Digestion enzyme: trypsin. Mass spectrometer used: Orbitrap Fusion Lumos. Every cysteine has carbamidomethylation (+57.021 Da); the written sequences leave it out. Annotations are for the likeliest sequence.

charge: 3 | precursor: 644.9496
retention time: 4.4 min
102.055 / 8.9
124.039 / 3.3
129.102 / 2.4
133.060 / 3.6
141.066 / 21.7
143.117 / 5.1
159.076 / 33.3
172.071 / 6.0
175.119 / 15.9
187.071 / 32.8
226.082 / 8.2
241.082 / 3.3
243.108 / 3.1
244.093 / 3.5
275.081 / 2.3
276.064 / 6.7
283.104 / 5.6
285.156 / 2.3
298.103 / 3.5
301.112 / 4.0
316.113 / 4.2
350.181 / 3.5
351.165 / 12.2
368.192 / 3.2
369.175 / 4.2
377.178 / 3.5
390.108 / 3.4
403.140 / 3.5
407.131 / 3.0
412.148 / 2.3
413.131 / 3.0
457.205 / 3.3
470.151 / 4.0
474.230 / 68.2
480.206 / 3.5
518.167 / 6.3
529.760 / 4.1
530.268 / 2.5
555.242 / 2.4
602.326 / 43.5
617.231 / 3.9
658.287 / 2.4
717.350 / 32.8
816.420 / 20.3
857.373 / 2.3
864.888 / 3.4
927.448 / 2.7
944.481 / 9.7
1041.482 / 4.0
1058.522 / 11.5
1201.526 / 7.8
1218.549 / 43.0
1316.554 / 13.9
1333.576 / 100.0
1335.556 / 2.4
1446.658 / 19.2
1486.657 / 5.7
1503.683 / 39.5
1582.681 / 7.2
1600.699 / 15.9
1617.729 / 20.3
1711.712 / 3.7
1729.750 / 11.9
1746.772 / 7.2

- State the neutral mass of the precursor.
  The m/z less the proton mass (1.00728), all multiplied by 3, is 1931.827 Da.

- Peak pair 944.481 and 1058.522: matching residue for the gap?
  The distance between the peaks is 114.041, which fits the residue mass of asparagine (N), 114.043.

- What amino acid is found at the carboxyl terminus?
  Arginine (R)

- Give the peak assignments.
  y1+: 175.119
y3+: 377.178
y4+: 474.230
y5+: 602.326
y6+: 717.350
y7+: 816.420
y8+: 944.481
y9+: 1058.522
y9++: 529.760
y10+: 1218.549
y11+: 1333.576
y12+: 1446.658
y13+: 1503.683
y14+: 1617.729
y15+: 1746.772
b2+: 187.071
b3+: 316.113
y4-NH3+: 457.205
y8-NH3+: 927.448
y9-NH3+: 1041.482
y10-NH3+: 1201.526
y11-NH3+: 1316.554
y11-H2O++: 658.287
y13-NH3+: 1486.657
y14-NH3+: 1600.699
y15-NH3+: 1729.750
y15-H2O++: 864.888
b3-H2O+: 298.103
b4-H2O+: 412.148
b4-NH3+: 413.131
b5-NH3+: 470.151
a2+: 159.076
int(NG): 172.071
int(EN-H2O): 226.082
int(NQ): 243.108
int(EN): 244.093
int(CN): 275.081
int(DC): 276.064
int(ENG-H2O): 283.104
int(NGI): 285.156
int(ENG): 301.112
int(DCN): 390.108
int(CNQ): 403.140
int(DCNQ): 518.167
E immonium: 102.055

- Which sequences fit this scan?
  GEENGIDCNQVDKPSDR (confidence 0.99)

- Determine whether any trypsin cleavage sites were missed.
  None present.